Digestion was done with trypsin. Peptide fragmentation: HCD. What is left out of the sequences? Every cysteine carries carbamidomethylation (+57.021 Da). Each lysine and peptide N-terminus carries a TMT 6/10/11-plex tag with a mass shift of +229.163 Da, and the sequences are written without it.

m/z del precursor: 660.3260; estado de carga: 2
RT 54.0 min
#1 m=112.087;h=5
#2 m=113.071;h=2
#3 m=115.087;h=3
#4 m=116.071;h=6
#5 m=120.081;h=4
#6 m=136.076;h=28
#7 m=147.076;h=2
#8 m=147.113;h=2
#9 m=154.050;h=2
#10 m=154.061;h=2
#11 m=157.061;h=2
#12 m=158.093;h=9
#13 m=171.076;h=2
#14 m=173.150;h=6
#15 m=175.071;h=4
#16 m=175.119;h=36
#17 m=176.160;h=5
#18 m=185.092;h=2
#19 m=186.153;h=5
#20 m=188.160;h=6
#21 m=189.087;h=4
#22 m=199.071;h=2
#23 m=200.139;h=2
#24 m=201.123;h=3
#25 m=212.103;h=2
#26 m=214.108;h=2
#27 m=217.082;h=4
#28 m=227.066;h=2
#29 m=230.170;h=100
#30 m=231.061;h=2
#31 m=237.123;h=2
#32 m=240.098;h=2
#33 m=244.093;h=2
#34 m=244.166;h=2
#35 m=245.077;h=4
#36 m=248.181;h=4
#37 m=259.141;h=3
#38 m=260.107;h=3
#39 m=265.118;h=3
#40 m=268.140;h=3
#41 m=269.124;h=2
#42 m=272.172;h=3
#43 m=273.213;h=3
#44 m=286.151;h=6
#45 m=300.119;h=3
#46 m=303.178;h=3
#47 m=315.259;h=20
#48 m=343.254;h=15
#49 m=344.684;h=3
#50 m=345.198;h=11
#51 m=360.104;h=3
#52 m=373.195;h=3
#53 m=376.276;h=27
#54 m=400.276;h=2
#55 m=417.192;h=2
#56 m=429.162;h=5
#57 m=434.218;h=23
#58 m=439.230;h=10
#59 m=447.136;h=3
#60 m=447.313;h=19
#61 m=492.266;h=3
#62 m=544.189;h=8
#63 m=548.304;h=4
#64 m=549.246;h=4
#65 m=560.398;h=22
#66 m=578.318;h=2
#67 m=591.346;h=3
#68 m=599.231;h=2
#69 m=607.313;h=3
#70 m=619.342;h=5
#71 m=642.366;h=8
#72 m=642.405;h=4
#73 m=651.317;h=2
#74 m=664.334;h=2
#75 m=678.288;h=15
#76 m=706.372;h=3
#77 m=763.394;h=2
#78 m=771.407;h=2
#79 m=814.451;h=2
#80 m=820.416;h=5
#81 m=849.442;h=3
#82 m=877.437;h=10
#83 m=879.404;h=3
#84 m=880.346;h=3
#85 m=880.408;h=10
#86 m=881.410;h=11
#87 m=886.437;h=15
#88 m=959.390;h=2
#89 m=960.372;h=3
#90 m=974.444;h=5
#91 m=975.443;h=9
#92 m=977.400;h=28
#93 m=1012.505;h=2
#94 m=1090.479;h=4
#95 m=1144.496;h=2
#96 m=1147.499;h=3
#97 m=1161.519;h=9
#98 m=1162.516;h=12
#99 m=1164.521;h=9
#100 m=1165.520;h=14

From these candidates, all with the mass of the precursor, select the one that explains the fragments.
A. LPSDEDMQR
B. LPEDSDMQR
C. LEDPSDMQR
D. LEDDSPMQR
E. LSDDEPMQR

Selected: A, LPSDEDMQR.

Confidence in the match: 99%
Assignments: 175.119 -> y1 +R, 303.178 -> y2 +Q, 434.218 -> y3 +M, 549.246 -> y4 +D, 678.288 -> y5 +E, 880.346 -> y7 +SD, 977.400 -> y8 +P, 343.254 -> b1 +L, 642.366 -> b4 +PSD, 771.407 -> b5 +E, 886.437 -> b6 +D, 158.093 -> y1-NH3, 286.151 -> y2-NH3, 417.192 -> y3-NH3, 959.390 -> y8-H2O, 960.372 -> y8-NH3, 315.259 -> a1, 651.317 -> prec-H2O++, 300.119 -> internal-PSD, 360.104 -> internal-DED, 429.162 -> internal-PSDE, 447.136 -> internal-SDED, 544.189 -> internal-PSDED, 112.087 -> imm. R-NH3, 230.170 -> cleaved tag